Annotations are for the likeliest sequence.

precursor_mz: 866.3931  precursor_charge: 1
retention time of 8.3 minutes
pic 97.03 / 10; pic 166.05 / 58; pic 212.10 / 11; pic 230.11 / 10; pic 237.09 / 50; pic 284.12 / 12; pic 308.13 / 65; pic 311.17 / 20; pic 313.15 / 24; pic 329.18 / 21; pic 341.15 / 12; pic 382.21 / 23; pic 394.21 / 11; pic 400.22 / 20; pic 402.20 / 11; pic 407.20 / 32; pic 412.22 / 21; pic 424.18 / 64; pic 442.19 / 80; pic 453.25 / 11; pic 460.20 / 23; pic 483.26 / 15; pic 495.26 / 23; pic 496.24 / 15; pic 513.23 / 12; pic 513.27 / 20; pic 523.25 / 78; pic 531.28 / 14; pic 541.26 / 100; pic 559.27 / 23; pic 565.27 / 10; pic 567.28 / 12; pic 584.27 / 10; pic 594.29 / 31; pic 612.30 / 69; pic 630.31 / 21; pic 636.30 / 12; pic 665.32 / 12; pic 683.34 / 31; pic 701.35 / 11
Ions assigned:
166.05: y1 +M(ox)
237.09: y2 +A
308.13: y3 +A
407.20: y4 +V
565.27: y6 +GT
636.30: y7 +A
460.20: b5
559.27: b6 +V
630.31: b7 +A
701.35: b8 +A
341.15: b4-H2O
442.19: b5-H2O
541.26: b6-H2O
612.30: b7-H2O
683.34: b8-H2O
531.28: a6
212.10: TAG-H2O internal
230.11: TAG internal
329.18: AGTV internal
Proposed peptide: ETAGTVAAM(ox)
Confidence: very strong, 99%
Could also be: none in contention
Modified residues: oxidation on M9
Theoretical neutral mass: 865.3851 Da
Bond coverage: 6 of 8
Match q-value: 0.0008
Protein's organism: Homo sapiens

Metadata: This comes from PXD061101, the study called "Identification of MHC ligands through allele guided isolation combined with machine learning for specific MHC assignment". This sample is of Homo sapiens origin. Conditions of this sample: strain: LP-1; material: cell line MHC class I immunopeptides; extract: 20% acetonitrile C18 elution. The peptides were not produced by a protease digestion step. Instrument: Q Exactive; fragmentation: HCD.